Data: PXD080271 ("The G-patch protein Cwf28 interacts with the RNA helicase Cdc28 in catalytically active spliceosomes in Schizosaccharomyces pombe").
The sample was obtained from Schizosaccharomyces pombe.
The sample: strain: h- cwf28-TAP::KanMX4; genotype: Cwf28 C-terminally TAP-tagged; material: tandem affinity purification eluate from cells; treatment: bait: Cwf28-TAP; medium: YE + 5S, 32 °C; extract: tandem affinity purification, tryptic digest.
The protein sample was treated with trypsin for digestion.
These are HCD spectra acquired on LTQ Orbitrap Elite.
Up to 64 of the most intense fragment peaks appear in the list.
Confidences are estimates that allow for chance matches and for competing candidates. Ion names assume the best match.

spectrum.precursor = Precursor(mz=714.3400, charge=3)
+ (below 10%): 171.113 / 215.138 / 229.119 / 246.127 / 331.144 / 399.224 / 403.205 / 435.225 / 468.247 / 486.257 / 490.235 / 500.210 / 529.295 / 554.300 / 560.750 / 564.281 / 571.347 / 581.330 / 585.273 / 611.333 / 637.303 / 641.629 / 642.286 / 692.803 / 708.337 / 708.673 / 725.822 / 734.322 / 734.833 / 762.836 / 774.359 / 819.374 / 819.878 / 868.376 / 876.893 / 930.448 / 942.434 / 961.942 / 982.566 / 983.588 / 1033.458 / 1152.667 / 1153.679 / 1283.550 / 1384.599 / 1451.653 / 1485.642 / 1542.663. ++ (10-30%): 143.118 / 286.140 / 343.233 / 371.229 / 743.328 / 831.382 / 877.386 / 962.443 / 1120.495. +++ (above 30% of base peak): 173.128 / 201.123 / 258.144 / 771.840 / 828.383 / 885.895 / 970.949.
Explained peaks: 143.118 -> internal IG-CO, 171.113 -> internal IG, 173.128 -> a2, 201.123 -> b2, 229.119 -> internal ID, 258.144 -> b3, 286.140 -> internal GID, 343.233 -> a4, 371.229 -> b4, 399.224 -> internal IGID, 403.205 -> y3, 468.247 -> b5-H2O, 486.257 -> b5, 490.235 -> y4, 560.750 -> y10^2+, 581.330 -> b6-H2O, 637.303 -> y5, 642.286 -> y11^2+, 692.803 -> y12^2+, 708.337 -> parent-H2O^3+, 708.673 -> parent-NH3^3+, 734.322 -> y13-H2O^2+, 743.328 -> y13^2+, 762.836 -> y14-H2O^2+, 771.840 -> y14^2+, 774.359 -> y6, 819.374 -> y15-H2O^2+, 819.878 -> y15-NH3^2+, 828.383 -> y15^2+, 831.382 -> y7, 876.893 -> y16-H2O^2+, 877.386 -> y16-NH3^2+, 885.895 -> y16^2+, 930.448 -> y8, 942.434 -> y17^2+, 961.942 -> y18-H2O^2+, 962.443 -> y18-NH3^2+, 970.949 -> y18^2+, 1033.458 -> y9, 1120.495 -> y10, 1283.550 -> y11, 1384.599 -> y12, 1485.642 -> y13, 1542.663 -> y14
Ranked matches:
1. SIGIDLGTTYSCVGHFSNNR | near certain, 99%
Modified residues: none
Calculated mass: 2140.0008 Da
Precursor error: -1.2 ppm
Matched intensity: 93%
Bond coverage: 16 of 19
Observed mass: 2139.998 Da
Stretches of unproven order: S1-I2, N18-R20